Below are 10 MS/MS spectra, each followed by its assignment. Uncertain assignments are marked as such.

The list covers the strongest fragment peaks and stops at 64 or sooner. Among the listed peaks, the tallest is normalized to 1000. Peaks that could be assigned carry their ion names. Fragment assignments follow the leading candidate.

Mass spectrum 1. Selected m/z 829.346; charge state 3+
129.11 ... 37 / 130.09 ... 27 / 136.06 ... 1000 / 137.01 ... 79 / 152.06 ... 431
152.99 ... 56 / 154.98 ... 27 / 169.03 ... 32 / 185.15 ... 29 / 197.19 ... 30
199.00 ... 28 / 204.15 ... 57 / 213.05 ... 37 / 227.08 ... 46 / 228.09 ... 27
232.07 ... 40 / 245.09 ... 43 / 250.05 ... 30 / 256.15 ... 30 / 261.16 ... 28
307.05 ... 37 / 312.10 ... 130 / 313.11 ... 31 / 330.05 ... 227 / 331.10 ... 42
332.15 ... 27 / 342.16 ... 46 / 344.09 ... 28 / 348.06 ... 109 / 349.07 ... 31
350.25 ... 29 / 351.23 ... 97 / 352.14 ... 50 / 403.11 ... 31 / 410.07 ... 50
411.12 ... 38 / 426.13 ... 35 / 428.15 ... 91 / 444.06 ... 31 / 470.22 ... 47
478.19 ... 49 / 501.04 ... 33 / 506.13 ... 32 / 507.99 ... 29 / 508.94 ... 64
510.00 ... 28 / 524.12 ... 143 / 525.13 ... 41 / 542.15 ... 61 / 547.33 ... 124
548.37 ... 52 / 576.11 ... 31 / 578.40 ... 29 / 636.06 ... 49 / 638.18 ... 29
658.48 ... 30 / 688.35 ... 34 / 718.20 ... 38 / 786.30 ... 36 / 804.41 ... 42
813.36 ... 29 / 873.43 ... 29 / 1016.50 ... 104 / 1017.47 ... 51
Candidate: not identified
Measured neutral mass: 2485.016 Da

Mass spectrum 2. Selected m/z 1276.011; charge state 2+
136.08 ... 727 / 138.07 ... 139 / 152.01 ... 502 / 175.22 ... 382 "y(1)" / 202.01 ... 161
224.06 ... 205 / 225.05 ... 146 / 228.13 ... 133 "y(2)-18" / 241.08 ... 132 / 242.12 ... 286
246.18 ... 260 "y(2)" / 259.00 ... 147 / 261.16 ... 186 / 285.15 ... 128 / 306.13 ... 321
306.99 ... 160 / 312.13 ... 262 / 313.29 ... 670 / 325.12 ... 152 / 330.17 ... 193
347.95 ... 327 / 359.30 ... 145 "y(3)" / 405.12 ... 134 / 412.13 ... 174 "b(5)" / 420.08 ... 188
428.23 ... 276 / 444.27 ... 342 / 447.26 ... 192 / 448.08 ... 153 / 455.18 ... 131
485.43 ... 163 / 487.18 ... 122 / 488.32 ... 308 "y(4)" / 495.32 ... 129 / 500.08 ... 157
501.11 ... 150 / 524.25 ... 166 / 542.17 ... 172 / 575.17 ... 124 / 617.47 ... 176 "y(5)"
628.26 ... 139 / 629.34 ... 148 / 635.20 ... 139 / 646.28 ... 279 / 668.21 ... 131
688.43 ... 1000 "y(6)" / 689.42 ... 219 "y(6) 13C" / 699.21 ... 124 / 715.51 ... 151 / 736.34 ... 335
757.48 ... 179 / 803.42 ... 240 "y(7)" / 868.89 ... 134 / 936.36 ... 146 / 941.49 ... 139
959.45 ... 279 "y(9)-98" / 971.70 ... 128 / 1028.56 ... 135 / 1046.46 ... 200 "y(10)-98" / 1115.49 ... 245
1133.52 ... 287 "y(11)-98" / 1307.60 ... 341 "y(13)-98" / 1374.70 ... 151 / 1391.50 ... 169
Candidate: VAPSGAMSDSENSSSSSS(+79.97)DAEELAR - 45%; VAPSGAMSDSENSSSSS(+79.97)SDAEELAR - 30%; VAPSGAMSDSENSSSS(+79.97)SSDAEELAR - 15%
The peaks do not settle the modification site.
Source protein: Protein CUSTOS (Custos, Q3UY34); Location: 2-26; Measured neutral mass: 2550.007 Da

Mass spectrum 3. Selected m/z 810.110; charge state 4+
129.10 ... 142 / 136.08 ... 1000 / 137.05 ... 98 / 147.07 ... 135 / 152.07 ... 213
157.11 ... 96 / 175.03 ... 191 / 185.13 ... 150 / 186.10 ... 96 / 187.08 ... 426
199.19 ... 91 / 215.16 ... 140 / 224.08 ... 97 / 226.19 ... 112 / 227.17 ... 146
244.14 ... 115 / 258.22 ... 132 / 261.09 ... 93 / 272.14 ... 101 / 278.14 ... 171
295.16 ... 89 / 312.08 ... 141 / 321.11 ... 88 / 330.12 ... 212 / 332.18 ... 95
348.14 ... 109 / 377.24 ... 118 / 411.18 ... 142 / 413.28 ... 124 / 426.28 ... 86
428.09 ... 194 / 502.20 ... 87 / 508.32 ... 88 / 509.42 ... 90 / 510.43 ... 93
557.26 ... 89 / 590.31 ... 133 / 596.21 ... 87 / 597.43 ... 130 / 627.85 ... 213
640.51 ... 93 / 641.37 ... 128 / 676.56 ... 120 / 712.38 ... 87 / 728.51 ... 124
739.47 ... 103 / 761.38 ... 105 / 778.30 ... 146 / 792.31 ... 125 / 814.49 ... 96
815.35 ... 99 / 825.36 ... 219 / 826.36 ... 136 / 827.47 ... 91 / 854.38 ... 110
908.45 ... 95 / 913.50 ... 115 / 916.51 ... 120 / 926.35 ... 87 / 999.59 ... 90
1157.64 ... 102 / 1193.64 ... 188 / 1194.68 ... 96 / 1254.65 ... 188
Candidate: no reliable match
Measured neutral mass: 3236.411 Da

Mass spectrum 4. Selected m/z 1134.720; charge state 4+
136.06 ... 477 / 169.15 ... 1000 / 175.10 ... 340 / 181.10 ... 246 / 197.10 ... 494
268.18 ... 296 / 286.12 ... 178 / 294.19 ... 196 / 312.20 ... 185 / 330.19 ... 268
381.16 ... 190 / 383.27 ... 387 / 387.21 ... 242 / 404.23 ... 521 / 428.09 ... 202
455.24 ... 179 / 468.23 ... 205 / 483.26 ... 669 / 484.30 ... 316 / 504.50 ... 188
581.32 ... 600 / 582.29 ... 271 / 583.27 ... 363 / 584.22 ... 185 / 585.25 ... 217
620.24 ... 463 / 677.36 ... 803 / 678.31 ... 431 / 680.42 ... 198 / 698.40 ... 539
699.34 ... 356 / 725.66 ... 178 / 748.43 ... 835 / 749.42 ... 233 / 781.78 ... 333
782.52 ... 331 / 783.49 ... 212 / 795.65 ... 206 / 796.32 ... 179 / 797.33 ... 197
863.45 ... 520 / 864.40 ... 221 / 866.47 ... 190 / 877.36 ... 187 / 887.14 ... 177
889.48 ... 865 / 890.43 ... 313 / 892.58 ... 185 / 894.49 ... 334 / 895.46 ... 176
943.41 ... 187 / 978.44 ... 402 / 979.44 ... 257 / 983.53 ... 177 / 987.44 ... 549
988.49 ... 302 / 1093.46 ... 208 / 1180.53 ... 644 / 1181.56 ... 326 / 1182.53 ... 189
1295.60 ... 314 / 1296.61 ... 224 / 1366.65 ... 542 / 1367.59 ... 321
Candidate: not identified
Measured neutral mass: 4534.851 Da

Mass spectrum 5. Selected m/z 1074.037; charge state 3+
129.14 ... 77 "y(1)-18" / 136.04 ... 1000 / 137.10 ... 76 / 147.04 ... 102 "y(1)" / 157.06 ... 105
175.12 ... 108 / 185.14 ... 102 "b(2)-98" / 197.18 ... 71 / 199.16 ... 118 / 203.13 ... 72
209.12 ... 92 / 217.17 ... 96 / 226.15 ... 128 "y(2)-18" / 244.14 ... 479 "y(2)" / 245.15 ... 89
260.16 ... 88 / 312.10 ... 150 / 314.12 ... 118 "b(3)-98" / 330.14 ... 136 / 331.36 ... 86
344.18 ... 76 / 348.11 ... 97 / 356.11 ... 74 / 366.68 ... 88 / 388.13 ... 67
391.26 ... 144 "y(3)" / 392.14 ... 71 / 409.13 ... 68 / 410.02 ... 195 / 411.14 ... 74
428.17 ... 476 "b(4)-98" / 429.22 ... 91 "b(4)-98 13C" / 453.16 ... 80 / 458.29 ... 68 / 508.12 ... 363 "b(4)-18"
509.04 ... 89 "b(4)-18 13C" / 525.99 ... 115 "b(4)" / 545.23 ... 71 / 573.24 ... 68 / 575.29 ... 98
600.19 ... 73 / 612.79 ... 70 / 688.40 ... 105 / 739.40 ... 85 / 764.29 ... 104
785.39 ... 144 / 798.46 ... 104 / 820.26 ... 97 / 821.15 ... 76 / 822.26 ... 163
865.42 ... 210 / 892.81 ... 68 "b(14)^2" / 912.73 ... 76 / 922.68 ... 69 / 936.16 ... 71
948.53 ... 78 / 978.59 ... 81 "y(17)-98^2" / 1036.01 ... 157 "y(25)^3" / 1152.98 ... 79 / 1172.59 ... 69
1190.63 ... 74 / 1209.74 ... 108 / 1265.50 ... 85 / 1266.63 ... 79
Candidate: DS(+79.97)ENSS(+79.97)EEEFFDAHEGFS(+79.97)DSDEVFPK - 40%; DS(+79.97)ENS(+79.97)SEEEFFDAHEGFS(+79.97)DSDEVFPK - 30%; DSENS(+79.97)S(+79.97)EEEFFDAHEGFS(+79.97)DSDEVFPK - 15%; something else - 15%
The peaks do not settle the modification site.
Source protein: Membrane-associated phosphatidylinositol transfer protein 1 (Pitpnm1, O35954); Location: 341-366; Measured neutral mass: 3219.089 Da

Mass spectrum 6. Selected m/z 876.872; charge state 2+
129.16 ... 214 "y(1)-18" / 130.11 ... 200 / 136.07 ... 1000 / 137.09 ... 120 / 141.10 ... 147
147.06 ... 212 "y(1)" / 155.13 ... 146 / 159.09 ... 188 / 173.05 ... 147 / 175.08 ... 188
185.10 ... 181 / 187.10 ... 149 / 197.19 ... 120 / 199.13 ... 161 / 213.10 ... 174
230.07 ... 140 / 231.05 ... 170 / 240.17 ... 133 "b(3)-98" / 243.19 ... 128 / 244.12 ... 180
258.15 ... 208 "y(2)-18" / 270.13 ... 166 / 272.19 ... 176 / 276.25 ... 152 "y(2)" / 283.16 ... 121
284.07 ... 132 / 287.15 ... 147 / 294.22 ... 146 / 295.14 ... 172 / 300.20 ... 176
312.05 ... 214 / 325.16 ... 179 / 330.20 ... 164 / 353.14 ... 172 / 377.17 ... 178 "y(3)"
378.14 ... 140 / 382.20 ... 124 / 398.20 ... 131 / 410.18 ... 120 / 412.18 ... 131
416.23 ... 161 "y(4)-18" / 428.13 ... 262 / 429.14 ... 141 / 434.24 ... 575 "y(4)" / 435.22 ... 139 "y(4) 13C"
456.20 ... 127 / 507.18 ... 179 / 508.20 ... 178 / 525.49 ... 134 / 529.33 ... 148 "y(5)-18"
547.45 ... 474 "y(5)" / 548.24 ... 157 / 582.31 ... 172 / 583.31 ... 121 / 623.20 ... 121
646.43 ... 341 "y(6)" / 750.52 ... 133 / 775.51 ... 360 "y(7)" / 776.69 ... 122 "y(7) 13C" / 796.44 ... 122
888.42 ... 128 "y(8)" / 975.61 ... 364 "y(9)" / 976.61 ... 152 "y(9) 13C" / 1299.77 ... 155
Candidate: GS(+79.97)IS(+79.97)SGESIEVLGTEK - 50%; GS(+79.97)ISS(+79.97)GESIEVLGTEK - 45%
The peaks do not settle the modification site.
Source protein: Guanine nucleotide exchange protein SMCR8 (Smcr8, Q3UMB5); Location: 463-478; Measured neutral mass: 1751.729 Da

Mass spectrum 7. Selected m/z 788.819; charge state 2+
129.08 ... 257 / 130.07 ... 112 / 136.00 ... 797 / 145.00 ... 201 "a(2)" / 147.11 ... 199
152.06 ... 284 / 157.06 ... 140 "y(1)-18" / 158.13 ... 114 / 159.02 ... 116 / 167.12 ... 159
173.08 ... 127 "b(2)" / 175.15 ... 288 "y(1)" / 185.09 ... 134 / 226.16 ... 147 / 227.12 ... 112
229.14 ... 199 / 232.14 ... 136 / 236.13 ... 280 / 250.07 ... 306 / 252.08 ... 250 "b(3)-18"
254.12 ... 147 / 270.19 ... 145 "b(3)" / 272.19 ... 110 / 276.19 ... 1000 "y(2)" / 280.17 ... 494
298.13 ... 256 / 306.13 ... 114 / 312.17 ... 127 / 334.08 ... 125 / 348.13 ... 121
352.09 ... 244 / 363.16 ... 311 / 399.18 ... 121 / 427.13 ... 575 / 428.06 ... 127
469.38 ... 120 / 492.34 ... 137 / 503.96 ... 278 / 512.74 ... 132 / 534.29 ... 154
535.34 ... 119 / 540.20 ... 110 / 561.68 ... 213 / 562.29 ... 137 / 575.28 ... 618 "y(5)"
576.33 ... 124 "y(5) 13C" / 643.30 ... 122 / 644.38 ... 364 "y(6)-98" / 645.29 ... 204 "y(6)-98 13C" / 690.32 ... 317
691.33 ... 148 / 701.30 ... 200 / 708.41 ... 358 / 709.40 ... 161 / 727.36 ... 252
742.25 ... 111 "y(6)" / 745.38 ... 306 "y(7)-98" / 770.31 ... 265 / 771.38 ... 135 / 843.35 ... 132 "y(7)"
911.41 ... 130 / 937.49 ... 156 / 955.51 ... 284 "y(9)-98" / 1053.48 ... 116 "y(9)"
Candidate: TAPSS(+79.97)PLTS(+79.97)PSDTR - 75%; TAPS(+79.97)SPLTS(+79.97)PSDTR - 15%
The peaks do not settle the modification site.
Source protein: Testis-expressed protein 2 (Tex2, Q6ZPJ0); Location: 261-274; Measured neutral mass: 1575.623 Da

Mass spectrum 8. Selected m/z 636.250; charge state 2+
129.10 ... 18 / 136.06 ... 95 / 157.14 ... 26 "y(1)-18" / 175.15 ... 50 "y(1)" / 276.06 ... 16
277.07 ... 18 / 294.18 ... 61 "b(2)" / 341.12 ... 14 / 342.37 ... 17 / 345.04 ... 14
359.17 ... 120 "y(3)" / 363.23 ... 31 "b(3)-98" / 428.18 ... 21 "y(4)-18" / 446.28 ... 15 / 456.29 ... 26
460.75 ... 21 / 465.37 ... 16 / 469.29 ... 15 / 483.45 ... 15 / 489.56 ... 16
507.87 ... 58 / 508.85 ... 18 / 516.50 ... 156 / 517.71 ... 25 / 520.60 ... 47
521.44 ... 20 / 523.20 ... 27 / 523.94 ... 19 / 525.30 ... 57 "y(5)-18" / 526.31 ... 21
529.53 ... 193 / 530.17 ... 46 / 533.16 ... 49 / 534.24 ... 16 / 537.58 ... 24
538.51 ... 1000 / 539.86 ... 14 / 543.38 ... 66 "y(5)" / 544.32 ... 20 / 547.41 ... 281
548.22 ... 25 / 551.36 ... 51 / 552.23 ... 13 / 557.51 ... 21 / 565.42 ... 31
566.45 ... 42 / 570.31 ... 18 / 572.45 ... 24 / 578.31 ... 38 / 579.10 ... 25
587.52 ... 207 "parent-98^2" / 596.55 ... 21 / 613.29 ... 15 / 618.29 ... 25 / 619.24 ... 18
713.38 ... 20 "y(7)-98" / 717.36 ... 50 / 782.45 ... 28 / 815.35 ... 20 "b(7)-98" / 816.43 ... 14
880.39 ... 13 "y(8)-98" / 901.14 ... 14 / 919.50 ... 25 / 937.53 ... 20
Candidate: RHS(+79.97)TS(+79.97)PSPSR - 40%; RHS(+79.97)TSPS(+79.97)PSR - 20%; RHS(+79.97)T(+79.97)SPSPSR - 20%; RHSTS(+79.97)PS(+79.97)PSR - 15%
The peaks do not settle the modification site.
Source protein: U2 snRNP-associated SURP motif-containing protein (U2surp, Q6NV83); Location: 928-937; Measured neutral mass: 1270.485 Da

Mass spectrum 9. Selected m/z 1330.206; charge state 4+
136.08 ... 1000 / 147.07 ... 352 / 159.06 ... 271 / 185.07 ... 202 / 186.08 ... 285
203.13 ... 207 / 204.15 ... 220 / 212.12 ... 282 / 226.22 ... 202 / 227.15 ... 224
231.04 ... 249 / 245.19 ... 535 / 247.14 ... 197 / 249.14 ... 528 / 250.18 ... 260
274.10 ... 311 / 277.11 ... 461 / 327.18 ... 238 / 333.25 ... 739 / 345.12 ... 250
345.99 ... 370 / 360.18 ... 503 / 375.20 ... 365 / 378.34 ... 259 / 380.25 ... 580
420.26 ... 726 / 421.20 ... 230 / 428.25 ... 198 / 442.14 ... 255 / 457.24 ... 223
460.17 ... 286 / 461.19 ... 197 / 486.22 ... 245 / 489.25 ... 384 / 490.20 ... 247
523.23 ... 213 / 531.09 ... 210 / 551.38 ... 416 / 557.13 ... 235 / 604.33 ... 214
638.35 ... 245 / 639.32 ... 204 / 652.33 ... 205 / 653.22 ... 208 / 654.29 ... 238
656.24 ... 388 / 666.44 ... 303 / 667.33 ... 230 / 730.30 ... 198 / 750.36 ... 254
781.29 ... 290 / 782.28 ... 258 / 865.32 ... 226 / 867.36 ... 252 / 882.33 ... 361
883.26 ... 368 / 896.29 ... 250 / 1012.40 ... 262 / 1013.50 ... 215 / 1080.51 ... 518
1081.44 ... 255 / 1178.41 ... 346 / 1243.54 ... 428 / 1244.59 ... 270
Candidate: no peptide assigned
Measured neutral mass: 5316.795 Da

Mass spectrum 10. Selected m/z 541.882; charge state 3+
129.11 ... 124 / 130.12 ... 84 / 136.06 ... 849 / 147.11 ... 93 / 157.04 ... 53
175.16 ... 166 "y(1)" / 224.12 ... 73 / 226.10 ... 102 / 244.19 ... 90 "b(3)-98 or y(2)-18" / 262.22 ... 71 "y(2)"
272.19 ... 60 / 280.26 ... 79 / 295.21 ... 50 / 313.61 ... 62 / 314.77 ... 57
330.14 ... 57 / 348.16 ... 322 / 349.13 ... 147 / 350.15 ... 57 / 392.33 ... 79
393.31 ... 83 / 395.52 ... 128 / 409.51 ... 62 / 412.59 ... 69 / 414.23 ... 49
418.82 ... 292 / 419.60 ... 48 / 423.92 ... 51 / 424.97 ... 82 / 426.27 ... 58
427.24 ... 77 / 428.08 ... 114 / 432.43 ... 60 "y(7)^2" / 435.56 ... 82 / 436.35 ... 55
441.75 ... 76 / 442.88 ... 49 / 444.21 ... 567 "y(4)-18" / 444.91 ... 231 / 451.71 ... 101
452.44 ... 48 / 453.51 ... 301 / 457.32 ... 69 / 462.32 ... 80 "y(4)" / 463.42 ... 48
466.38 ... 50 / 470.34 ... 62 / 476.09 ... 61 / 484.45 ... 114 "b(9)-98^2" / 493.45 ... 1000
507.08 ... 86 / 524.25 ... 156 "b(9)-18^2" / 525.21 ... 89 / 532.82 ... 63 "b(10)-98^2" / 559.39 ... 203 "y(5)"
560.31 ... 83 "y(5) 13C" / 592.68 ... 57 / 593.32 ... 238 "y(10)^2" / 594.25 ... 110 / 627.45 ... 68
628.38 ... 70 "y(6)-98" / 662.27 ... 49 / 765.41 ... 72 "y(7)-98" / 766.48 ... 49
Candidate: SS(+79.97)SPGQHHS(+79.97)PLSSR - 45%; S(+79.97)SSPGQHHS(+79.97)PLSSR - 25%; SSS(+79.97)PGQHHS(+79.97)PLSSR - 25%
The peaks do not settle the modification site.
Source protein: Zinc finger CCCH domain-containing protein 13 (Zc3h13, E9Q784); Location: 316-329; Measured neutral mass: 1622.624 Da

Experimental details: Species: Mus musculus. Mass spectrometer used: Orbitrap Fusion Lumos. Expect fragment mass errors of up to 0.5 m/z.